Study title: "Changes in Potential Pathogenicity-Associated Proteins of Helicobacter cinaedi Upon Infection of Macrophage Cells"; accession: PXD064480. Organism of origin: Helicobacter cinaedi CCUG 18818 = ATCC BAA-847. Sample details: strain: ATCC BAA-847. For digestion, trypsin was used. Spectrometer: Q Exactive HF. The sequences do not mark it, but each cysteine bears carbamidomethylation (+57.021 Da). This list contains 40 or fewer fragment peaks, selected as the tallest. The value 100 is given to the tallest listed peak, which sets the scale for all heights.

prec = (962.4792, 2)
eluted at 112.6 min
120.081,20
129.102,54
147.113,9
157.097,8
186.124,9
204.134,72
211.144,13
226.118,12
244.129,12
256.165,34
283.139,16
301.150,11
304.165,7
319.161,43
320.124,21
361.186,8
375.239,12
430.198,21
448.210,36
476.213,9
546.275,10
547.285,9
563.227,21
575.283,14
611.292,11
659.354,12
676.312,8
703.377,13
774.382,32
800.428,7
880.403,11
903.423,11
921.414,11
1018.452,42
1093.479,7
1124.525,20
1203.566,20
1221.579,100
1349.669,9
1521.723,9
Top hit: VGVFGDKPPFGFIDEN(deam)GK (confident, 99%)
Error: +1.3 ppm; Bond coverage: 12 of 17; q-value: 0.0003; Residues whose order the peaks leave open: V1-G2, G5-D6, P9-F10, G11-F12, D14-E15
Peak assignments:
* 147.113 = y1
* 204.134 = y2
* 319.161 = y3
* 563.227 = y5
* 676.312 = y6
* 880.403 = y8
* 1124.525 = y10
* 1221.579 = y11
* 611.292 = y11++
* 1349.669 = y12
* 1521.723 = y14
* 157.097 = b2
* 256.165 = b3
* 575.283 = b6
* 703.377 = b7
* 800.428 = b8
* 186.124 = y2-H2O
* 301.150 = y3-H2O
* 1203.566 = y11-H2O
* 129.102 = a2
* 547.285 = a6
* 244.129 = DK internal
* 304.165 = GVF internal
* 320.124 = FGD internal
* 361.186 = GVFG internal
* 659.354 = PPFGFI internal
* 120.081 = Imm-F